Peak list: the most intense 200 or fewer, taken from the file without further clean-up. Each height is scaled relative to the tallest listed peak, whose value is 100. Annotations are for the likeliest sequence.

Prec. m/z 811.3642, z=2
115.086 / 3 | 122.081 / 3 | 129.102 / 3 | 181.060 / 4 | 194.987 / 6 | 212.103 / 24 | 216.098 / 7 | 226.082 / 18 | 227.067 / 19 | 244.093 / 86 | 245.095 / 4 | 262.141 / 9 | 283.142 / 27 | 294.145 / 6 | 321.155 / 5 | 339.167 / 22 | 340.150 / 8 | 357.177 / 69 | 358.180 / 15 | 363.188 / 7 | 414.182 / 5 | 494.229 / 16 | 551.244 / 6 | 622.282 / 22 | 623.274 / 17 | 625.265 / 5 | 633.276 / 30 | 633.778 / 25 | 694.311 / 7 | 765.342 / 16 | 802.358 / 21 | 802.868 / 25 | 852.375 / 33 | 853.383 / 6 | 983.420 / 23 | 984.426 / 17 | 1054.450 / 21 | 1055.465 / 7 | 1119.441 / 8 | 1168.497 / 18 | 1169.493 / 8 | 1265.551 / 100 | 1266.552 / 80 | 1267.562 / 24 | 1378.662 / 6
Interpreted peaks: y1-H2O 129.102; int PN 212.103; a2 216.098; b2-H2O 226.082; b2-NH3 227.067; b2 244.093; b2+i 245.095; y2 262.141; int PNA 283.142; b3-H2O 339.167; b3-NH3 340.150; b3 357.177; b3+i 358.180; y3 363.188; int PNAM 414.182; y4 494.229; b5-NH3 551.244; b6-NH3 622.282; y5 623.274; y12²⁺ 633.276; y12²⁺+i 633.778; y6 694.311; y7 765.342; precursor-H2O²⁺ 802.358; y8 852.375; y8+i 853.383; y9 983.420; y9+i 984.426; y10 1054.450; y11 1168.497; y11+i 1169.493; y12 1265.551; y12+i 1266.552; y12+2i 1267.562
Call: QDLPNAMSAAEMTDK (confidence 0.99)
PTMs: none | Elemental formula: C65H108N18O26S2 | Precursor mass error: +0.9 ppm | Matched intensity: 91% | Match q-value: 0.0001 | Measured neutral mass: 1620.714 Da

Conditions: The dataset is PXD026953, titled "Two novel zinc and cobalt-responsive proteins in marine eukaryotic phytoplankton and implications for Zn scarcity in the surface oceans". The sample: organism: Thalassiosira pseudonana; strain: CCMP1335; material: whole cells; treatment: zinc added (no cobalt); time: log phase; medium: EDTA-buffered trace metal seawater medium. Digestion protease: trypsin. Note that the instrument was Q Exactive.